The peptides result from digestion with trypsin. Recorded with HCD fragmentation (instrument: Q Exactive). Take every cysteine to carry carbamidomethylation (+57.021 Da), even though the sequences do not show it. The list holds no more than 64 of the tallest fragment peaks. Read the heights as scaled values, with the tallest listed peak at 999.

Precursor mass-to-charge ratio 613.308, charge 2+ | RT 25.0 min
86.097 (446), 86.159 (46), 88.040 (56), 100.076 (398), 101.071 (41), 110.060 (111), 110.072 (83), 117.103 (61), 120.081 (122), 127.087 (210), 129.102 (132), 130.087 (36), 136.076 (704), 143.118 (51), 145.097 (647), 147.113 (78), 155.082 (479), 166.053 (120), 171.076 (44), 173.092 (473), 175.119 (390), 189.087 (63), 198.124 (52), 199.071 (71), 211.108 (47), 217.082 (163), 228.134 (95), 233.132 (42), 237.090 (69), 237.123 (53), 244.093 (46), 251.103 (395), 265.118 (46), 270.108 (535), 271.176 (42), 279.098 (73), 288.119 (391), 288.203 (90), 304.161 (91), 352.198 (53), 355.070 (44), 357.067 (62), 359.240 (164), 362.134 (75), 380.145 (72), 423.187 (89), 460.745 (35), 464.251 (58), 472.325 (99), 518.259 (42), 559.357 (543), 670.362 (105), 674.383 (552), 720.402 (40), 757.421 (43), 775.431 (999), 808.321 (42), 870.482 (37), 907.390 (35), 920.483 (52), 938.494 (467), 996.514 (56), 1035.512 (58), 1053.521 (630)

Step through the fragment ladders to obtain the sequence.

The precursor has m/z 613.308 and charge 2+, which gives a neutral mass of 1224.601 Da.

y ladder (C-terminus first), start = water + proton (19.018):
y1 175.119: +156.101 = R
y2 288.203: +113.084 = L/I
y3 359.240: +71.037 = A
y4 472.325: +113.085 = L/I
y5 559.357: +87.032 = S
y6 674.383: +115.026 = D
y7 775.431: +101.048 = T
y8 938.494: +163.063 = Y
y9 1053.521: +115.027 = D
Last y ion to MH+: 172.09 = possibly A + T (order not shown)

Series: b; read from: N-terminus; start: a proton (1.007):
b2 173.092: +172.085 = possibly A + T (order not shown)
b3 288.119: +115.027 = D

Putting the steps together: (172.085 Da)DYTDSLALR. This is not a full sequence. Mass does not tell L from I, so L stands for either.

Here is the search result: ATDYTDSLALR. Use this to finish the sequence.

172.085 = AT (calculated 172.085)
Peptide mass: 1224.599 Da (calculated).

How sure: 99%
Ions assigned:
86.097 → imm(L/I)
88.040 → imm(D)
136.076 → imm(Y)
145.097 → a(2)
155.082 → b(2)-H2O
173.092 → b(2)
175.119 → y(1)
189.087 → internal-TD-CO
199.071 → internal-TD-H2O
217.082 → internal-TD
237.123 → internal-YT-CO
251.103 → internal-DY-CO
265.118 → internal-YT
270.108 → b(3)-H2O
271.176 → y(2)-NH3
279.098 → internal-DY
288.119 → b(3)
288.203 → y(2)
359.240 → y(3)
362.134 → internal-TDY-H2O
380.145 → internal-TDY
460.745 → y(8)-H2O(2+)
472.325 → y(4)
518.259 → y(9)-H2O(2+)
559.357 → y(5)
674.383 → y(6)
757.421 → y(7)-H2O
775.431 → y(7)
920.483 → y(8)-H2O
938.494 → y(8)
1035.512 → y(9)-H2O
1053.521 → y(9)